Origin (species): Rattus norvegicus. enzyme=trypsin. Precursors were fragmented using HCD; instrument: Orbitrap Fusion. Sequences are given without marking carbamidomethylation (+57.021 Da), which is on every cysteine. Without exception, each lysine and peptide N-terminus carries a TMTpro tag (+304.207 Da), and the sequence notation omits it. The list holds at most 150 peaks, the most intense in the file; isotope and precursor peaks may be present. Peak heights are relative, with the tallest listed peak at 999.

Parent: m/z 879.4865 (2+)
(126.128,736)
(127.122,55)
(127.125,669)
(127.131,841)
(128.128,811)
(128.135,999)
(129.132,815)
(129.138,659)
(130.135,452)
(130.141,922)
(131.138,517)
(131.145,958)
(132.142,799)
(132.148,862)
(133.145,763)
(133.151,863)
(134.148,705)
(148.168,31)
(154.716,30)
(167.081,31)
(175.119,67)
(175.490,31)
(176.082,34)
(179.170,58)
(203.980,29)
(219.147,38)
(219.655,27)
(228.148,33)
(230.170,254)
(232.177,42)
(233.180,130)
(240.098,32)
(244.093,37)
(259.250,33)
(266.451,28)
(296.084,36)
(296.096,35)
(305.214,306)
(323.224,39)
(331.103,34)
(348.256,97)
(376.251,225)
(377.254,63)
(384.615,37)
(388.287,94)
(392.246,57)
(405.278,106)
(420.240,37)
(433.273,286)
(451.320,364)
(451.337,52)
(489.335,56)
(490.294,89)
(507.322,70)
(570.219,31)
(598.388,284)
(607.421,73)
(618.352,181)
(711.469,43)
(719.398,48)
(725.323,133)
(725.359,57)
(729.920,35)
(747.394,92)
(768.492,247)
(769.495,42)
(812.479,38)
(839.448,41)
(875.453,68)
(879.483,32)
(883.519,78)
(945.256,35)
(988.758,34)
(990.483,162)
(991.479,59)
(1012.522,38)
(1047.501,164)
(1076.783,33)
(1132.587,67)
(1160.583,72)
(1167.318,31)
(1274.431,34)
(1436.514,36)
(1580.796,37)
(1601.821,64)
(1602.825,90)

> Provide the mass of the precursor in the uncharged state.
Neutral mass = 2 × (m/z − 1.00728) = 1756.958 Da.

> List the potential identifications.
QGQEQDGIFK (firm, 99%)

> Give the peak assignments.
451.320 (y1 +K), 598.388 (y2 +F), 711.469 (y3 +I), 768.492 (y4 +G), 883.519 (y5 +D), 433.273 (b1 +Q), 490.294 (b2 +G), 618.352 (b3 +Q), 747.394 (b4 +E), 875.453 (b5 +Q), 990.483 (b6 +D), 1047.501 (b7 +G), 1160.583 (b8 +I), 405.278 (a1), 719.398 (a4), 1132.587 (a8), 879.483 (prec++), 244.093 (internal QD), 305.214 (whole tag), 126.128 (reporter), 127.122 (reporter), 127.125 (reporter), 127.131 (reporter), 128.128 (reporter), 128.135 (reporter), 129.132 (reporter), 129.138 (reporter), 130.135 (reporter), 130.141 (reporter), 131.138 (reporter), 131.145 (reporter), 132.142 (reporter), 132.148 (reporter), 133.145 (reporter), 133.151 (reporter), 134.148 (reporter), 769.495 (y4 13C), 991.479 (b6 13C)